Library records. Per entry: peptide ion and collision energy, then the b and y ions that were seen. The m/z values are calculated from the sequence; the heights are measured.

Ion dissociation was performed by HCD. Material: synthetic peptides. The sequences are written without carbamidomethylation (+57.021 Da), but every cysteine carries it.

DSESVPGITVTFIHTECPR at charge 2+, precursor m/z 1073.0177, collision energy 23
Peak: 419.141 / 6 b4
Peak: 432.202 / 1 y3
Peak: 518.209 / 9 b5
Peak: 561.245 / 1 y4
Peak: 662.293 / 4 y5
Peak: 785.368 / 6 b8
Peak: 799.352 / 9 y6
Peak: 814.417 / 100 y14++
Peak: 863.951 / 5 y15++
Peak: 886.415 / 1 b9
Peak: 907.467 / 5 y16++
Peak: 912.436 / 3 y7
Peak: 1015.504 / 11 y18++
Peak: 1059.504 / 4 y8
Peak: 1160.552 / 7 y9
Peak: 1259.620 / 2 y10
Peak: 1360.668 / 12 y11
Peak: 1627.826 / 22 y14

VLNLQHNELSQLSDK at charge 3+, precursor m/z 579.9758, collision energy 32
Peak: 147.113 / 16 y1
Peak: 213.160 / 45 b2
Peak: 262.140 / 18 y2
Peak: 327.203 / 13 b3
Peak: 349.172 / 38 y3
Peak: 462.256 / 20 y4
Peak: 474.749 / 3 b8++
Peak: 585.791 / 33 y10++
Peak: 590.314 / 7 y5
Peak: 649.820 / 8 y11++
Peak: 677.346 / 34 y6
Peak: 706.362 / 20 y12++
Peak: 763.384 / 100 y13++
Peak: 790.430 / 15 y7
Peak: 819.926 / 42 y14++
Peak: 919.473 / 10 y8
Peak: 948.490 / 4 b8
Peak: 1033.516 / 20 y9
Peak: 1170.575 / 23 y10
Peak: 1298.634 / 4 y11

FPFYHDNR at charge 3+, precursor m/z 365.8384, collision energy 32
Peak: 175.119 / 20 y1
Peak: 245.128 / 35 b2
Peak: 271.128 / 60 y4++
Peak: 289.162 / 100 y2
Peak: 352.659 / 30 y5++
Peak: 404.189 / 36 y3
Peak: 426.193 / 23 y6++
Peak: 474.720 / 9 y7++
Peak: 541.248 / 62 y4
Peak: 555.260 / 3 b4
Peak: 704.311 / 59 y5
Peak: 851.379 / 35 y6

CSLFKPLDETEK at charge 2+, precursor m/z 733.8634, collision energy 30
Peak: 147.113 / 9 y1
Peak: 248.070 / 12 b2
Peak: 361.154 / 24 b3
Peak: 377.203 / 7 y3
Peak: 506.246 / 10 y4
Peak: 508.222 / 7 b4
Peak: 610.332 / 4 y10++
Peak: 621.273 / 3 y5
Peak: 636.317 / 1 b5
Peak: 653.848 / 6 y11++
Peak: 733.370 / 64 b6
Peak: 734.357 / 100 y6
Peak: 831.409 / 55 y7
Peak: 959.504 / 19 y8
Peak: 961.481 / 5 b8
Peak: 1090.524 / 4 b9
Peak: 1106.573 / 17 y9
Peak: 1191.571 / 2 b10
Peak: 1219.657 / 4 y10
Peak: 1320.614 / 4 b11

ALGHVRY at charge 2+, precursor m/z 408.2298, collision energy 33
Peak: 182.081 / 8 y1
Peak: 185.128 / 10 b2
Peak: 242.150 / 1 b3
Peak: 287.658 / 30 y4++
Peak: 316.169 / 34 y5++
Peak: 317.693 / 1 b6++
Peak: 338.182 / 9 y2
Peak: 372.711 / 13 y6++
Peak: 379.209 / 1 b4
Peak: 437.251 / 30 y3
Peak: 574.310 / 14 y4
Peak: 631.331 / 100 y5
Peak: 744.415 / 7 y6

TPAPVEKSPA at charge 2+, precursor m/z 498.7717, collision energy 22
Peak: 187.108 / 46 y2
Peak: 199.108 / 35 b2
Peak: 270.145 / 68 b3
Peak: 274.140 / 13 y3
Peak: 364.203 / 25 y7++
Peak: 367.198 / 2 b4
Peak: 399.721 / 70 y8++
Peak: 402.235 / 3 y4
Peak: 448.248 / 41 y9++
Peak: 454.248 / 20 b9++
Peak: 466.266 / 2 b5
Peak: 531.277 / 6 y5
Peak: 595.309 / 4 b6
Peak: 630.346 / 7 y6
Peak: 723.404 / 19 b7
Peak: 727.398 / 100 y7
Peak: 798.436 / 33 y8
Peak: 810.436 / 35 b8
Peak: 895.488 / 2 y9

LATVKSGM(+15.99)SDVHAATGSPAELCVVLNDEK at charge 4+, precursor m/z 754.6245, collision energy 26
Peak: 147.113 / 5 y1
Peak: 185.128 / 4 b2
Peak: 276.155 / 7 y2
Peak: 286.176 / 2 b3
Peak: 385.245 / 1 b4
Peak: 391.182 / 8 y3
Peak: 488.742 / 13 y8++
Peak: 505.225 / 29 y4
Peak: 543.935 / 2 b17+++
Peak: 545.284 / 7 y9++
Peak: 576.286 / 6 b18+++
Peak: 599.965 / 5 b19+++
Peak: 618.309 / 45 y5
Peak: 637.647 / 2 y18+++
Peak: 642.979 / 14 b20+++
Peak: 657.330 / 5 b13++
Peak: 680.674 / 6 b21+++
Peak: 692.848 / 4 b14++
Peak: 693.850 / 4 y12++
Peak: 717.378 / 74 y6
Peak: 734.017 / 5 b22+++
Peak: 737.366 / 7 y13++
Peak: 743.372 / 8 b15++
Peak: 771.883 / 7 b16++
Peak: 804.428 / 2 b8
Peak: 815.399 / 65 b17++
Peak: 816.446 / 63 y7
Peak: 899.444 / 48 b19++
Peak: 955.967 / 5 y18++
Peak: 963.965 / 100 b20++
Peak: 976.477 / 52 y8
Peak: 1006.487 / 6 b10
Peak: 1020.507 / 30 b21++
Peak: 1089.561 / 12 y9
Peak: 1100.522 / 8 b22++
Peak: 1105.556 / 2 b11
Peak: 1150.057 / 4 b23++
Peak: 1218.604 / 5 y10
Peak: 1629.790 / 1 b17

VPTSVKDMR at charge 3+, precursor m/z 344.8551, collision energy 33
Peak: 175.119 / 19 y1
Peak: 197.128 / 5 b2
Peak: 275.144 / 4 y4++
Peak: 306.159 / 100 y2
Peak: 324.679 / 6 y5++
Peak: 368.195 / 8 y6++
Peak: 418.718 / 15 y7++
Peak: 421.186 / 20 y3
Peak: 467.245 / 7 y8++
Peak: 549.281 / 25 y4
Peak: 648.350 / 15 y5
Peak: 735.382 / 36 y6
Peak: 836.429 / 31 y7

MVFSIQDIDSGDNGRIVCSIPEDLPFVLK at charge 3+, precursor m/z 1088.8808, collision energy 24
Peak: 147.113 / 2 y1
Peak: 231.116 / 32 b2
Peak: 260.197 / 4 y2
Peak: 359.265 / 1 y3
Peak: 378.185 / 17 b3
Peak: 465.217 / 20 b4
Peak: 529.300 / 18 y9++
Peak: 578.301 / 10 b5
Peak: 603.386 / 13 y5
Peak: 706.359 / 9 b6
Peak: 716.471 / 18 y6
Peak: 818.375 / 4 b15++
Peak: 821.386 / 10 b7
Peak: 831.497 / 3 y7
Peak: 874.917 / 4 b16++
Peak: 922.011 / 3 y16++
Peak: 924.451 / 6 b17++
Peak: 934.470 / 7 b8
Peak: 960.540 / 1 y8
Peak: 979.032 / 9 y17++
Peak: 1004.467 / 3 b18++
Peak: 1036.546 / 4 y18++
Peak: 1047.983 / 3 b19++
Peak: 1049.497 / 5 b9
Peak: 1057.593 / 100 y9
Peak: 1065.057 / 12 y19++
Peak: 1104.525 / 3 b20++
Peak: 1108.573 / 25 y20++
Peak: 1136.529 / 2 b10
Peak: 1166.086 / 47 y21++
Peak: 1170.677 / 4 y10
Peak: 1222.628 / 20 y22++
Peak: 1257.709 / 5 y11
Peak: 1280.142 / 41 y23++
Peak: 1308.578 / 1 b12
Peak: 1344.171 / 62 y24++
Peak: 1400.713 / 13 y25++
Peak: 1417.740 / 8 y12
Peak: 1444.229 / 18 y26++
Peak: 1516.808 / 3 y13
Peak: 1517.763 / 16 y27++
Peak: 1748.827 / 1 b16
Peak: 1847.896 / 2 b17

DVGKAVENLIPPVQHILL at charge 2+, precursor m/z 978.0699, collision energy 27
Peak: 132.102 / 1 y1
Peak: 400.219 / 3 b4
Peak: 471.256 / 6 b5
Peak: 495.329 / 3 y4
Peak: 570.325 / 7 b6
Peak: 623.388 / 2 y5
Peak: 699.367 / 4 b7
Peak: 799.438 / 17 b15++
Peak: 813.410 / 2 b8
Peak: 819.509 / 4 y7
Peak: 855.981 / 23 b16++
Peak: 871.022 / 2 y16++
Peak: 912.523 / 16 b17++
Peak: 916.561 / 100 y8
Peak: 920.556 / 2 y17++
Peak: 926.494 / 8 b9
Peak: 1029.646 / 6 y9
Peak: 1039.578 / 45 b10
Peak: 1136.631 / 2 b11
Peak: 1142.730 / 1 y10
Peak: 1256.772 / 2 y11
Peak: 1332.752 / 2 b13
Peak: 1385.815 / 2 y12

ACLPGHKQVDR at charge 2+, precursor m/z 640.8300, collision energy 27
Peak: 175.119 / 14 y1
Peak: 232.075 / 44 b2
Peak: 290.146 / 3 y2
Peak: 345.159 / 14 b3
Peak: 389.214 / 3 y3
Peak: 391.717 / 5 y6++
Peak: 468.754 / 100 y8++
Peak: 517.273 / 8 y4
Peak: 525.296 / 34 y9++
Peak: 605.311 / 8 y10++
Peak: 645.368 / 12 y5
Peak: 764.387 / 4 b7
Peak: 782.427 / 5 y6
Peak: 839.448 / 9 y7
Peak: 936.501 / 79 y8
Peak: 991.514 / 4 b9
Peak: 1049.585 / 12 y9
Peak: 1106.541 / 11 b10

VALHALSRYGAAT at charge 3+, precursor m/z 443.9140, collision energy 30
Peak: 120.066 / 100 y1
Peak: 171.113 / 26 b2
Peak: 191.103 / 10 y2
Peak: 284.197 / 3 b3
Peak: 421.256 / 16 b4
Peak: 424.759 / 8 b8++
Peak: 492.293 / 17 b5
Peak: 523.773 / 30 y10++
Peak: 534.801 / 58 b10++
Peak: 570.320 / 89 b11++
Peak: 580.315 / 5 y11++
Peak: 605.377 / 4 b6
Peak: 605.838 / 23 b12++
Peak: 615.833 / 11 y12++
Peak: 725.358 / 10 y7
Peak: 838.442 / 10 y8
Peak: 909.479 / 19 y9
Peak: 1046.538 / 2 y10
Peak: 1068.595 / 3 b10
Peak: 1139.632 / 3 b11

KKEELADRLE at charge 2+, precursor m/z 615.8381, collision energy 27
Peak: 257.197 / 31 b2
Peak: 386.240 / 8 b3
Peak: 417.246 / 23 y3
Peak: 485.769 / 8 b8++
Peak: 532.273 / 8 y4
Peak: 542.311 / 31 b9++
Peak: 551.791 / 100 y9++
Peak: 603.310 / 31 y5
Peak: 628.366 / 23 b5
Peak: 716.394 / 15 y6
Peak: 845.436 / 23 y7
Peak: 974.479 / 62 y8
Peak: 1102.574 / 23 y9